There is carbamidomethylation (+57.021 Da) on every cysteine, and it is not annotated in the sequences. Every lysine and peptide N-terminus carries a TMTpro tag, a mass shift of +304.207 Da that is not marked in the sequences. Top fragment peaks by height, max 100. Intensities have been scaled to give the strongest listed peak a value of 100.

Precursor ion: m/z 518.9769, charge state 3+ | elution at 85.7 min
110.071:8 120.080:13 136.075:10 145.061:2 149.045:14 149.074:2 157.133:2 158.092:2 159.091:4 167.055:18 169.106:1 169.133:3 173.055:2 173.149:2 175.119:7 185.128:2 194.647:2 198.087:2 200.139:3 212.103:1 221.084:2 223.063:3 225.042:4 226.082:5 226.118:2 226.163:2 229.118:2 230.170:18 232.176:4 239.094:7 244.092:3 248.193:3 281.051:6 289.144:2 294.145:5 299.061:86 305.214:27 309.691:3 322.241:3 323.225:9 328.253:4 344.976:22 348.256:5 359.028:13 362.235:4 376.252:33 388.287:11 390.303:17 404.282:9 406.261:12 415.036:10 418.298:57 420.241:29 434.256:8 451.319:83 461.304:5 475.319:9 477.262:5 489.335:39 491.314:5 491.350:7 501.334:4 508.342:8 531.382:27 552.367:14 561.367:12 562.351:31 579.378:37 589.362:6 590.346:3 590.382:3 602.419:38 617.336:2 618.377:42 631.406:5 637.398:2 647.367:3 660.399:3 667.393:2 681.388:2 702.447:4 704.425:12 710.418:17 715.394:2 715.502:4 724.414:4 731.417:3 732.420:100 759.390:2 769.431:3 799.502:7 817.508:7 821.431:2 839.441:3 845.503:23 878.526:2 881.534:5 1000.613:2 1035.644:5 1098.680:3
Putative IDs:
  AIENLMQK: 99%
Mods: only the fixed ones | Chemical formula: C56[13C]14H121N13[15N]4O19S | Backbone bonds with an ion: 7 of 7 | From protein: Zinc-regulated GTPase metalloprotein activator 1 (Zng1, Q8VEH6) | Measured neutral mass: 1553.909 Da
Fragment matches:
- y1, 451.32
- y1++, 226.16
- y2, 579.38
- y3, 710.42
- b1, 376.25
- b2, 489.34
- b3, 618.38
- b4, 732.42
- b5, 845.50
- y2-H2O, 561.37
- y2-NH3, 562.35
- b4-NH3, 715.39
- a1, 348.26
- a3, 590.38
- a4, 704.43
- a5, 817.51
- cleaved tag, 305.21
Apparently also in the isolation window: IIALDGDTK (3+, m/z 518.65): b2 531.38, y2 552.37, b3 602.42, y3 667.39, b4 715.50, y4 724.41, y5 839.44

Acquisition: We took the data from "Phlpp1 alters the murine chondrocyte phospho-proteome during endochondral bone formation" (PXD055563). Sample from Mus musculus. Digestion: trypsin. Note that the instrument was Orbitrap Fusion Lumos.